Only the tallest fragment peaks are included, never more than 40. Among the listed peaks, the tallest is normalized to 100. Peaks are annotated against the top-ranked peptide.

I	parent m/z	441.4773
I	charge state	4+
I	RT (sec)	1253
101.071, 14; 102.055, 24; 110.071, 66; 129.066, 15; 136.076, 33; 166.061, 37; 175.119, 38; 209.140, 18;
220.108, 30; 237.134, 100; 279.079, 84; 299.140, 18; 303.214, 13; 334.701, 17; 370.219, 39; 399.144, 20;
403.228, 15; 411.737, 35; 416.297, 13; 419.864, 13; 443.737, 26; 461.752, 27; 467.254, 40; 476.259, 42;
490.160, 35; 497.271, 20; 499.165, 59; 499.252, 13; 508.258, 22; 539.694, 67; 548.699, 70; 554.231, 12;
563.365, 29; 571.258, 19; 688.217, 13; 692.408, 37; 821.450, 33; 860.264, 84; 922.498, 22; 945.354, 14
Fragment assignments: 175.119 [y_1]; 303.214 [y_2]; 416.297 [y_3]; 563.365 [y_4]; 692.408 [y_5]; 821.450 [y_6]; 922.498 [y_7]; 461.752 [y_7^2]; 497.271 [y_8^2]; 571.258 [b_5]; 220.108 [b_4-H2O^2]; 554.231 [b_5-NH3]; 101.071 [Q immonium]; 102.055 [E immonium]
Suggested sequence: GQRDNAGAATEEFIKR
Confidence: firm
PTMs: none
Theoretical neutral mass: 1761.8758 Da
Explained intensity: 25%
Bond coverage: 9 of 15
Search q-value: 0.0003

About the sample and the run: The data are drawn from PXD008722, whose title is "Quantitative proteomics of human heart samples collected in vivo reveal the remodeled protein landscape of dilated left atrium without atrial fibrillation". organism=Homo sapiens. The peptides come from proteins digested with trypsin. Mass spectrometer: Q Exactive. Fragmentation method: HCD.